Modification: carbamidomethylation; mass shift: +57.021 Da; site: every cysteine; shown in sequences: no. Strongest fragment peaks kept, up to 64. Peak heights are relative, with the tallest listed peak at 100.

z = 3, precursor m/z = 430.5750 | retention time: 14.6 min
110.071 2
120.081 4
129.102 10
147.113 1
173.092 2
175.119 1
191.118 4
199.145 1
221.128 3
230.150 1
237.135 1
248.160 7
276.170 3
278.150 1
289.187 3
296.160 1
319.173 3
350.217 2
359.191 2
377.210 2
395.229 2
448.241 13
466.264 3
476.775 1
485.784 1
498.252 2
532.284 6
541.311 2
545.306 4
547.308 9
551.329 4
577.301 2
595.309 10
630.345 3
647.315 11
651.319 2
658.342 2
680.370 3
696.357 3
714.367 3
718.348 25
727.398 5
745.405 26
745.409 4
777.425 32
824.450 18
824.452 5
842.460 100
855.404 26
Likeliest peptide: ATFKPPTVAETK
Conf.: high
Precursor mass error: +0.4 ppm
Share of listed intensity explained: 50%
Bond coverage: 8 of 11
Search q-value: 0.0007
From protein: Uncharacterized protein (CHLRE_13g562850v5, A8HR79)
Location: 38-49
Taxon: Chlamydomonas reinhardtii
Neutral mass: 1288.703 Da
Specificity: one end was not made by the enzyme
Order taken from the database: A1-T2, P6-T7, A9-E10
Fragment assignments: y(8) = 842.46, y(4) = 448.24, y(1)-H2O = 129.10, int PPTVAE = 595.31, y(5) = 547.31, y(2) = 248.16, y(7)-H2O = 727.40, b(5) = 545.31, F immonium = 120.08, y(7) = 745.41, int PPTVA = 466.26, int FK = 276.17, y(6)-H2O = 630.35, y(3)-H2O = 359.19, b(2) = 173.09, int PPTV = 395.23, y(2)-H2O = 230.15, int PPT = 296.16, y(9)-H2O^2+ = 476.78, y(1) = 147.11, int PPT-H2O = 278.15, y(9)^2+ = 485.78

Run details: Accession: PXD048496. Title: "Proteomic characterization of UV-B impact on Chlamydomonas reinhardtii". The sample originates from Chlamydomonas reinhardtii. Sample details: material: cells, membrane-enriched pellet; treatment: UV-B; time: 16 h; medium: High Salt Medium. Digestion enzyme: trypsin. Acquired on Q Exactive HF.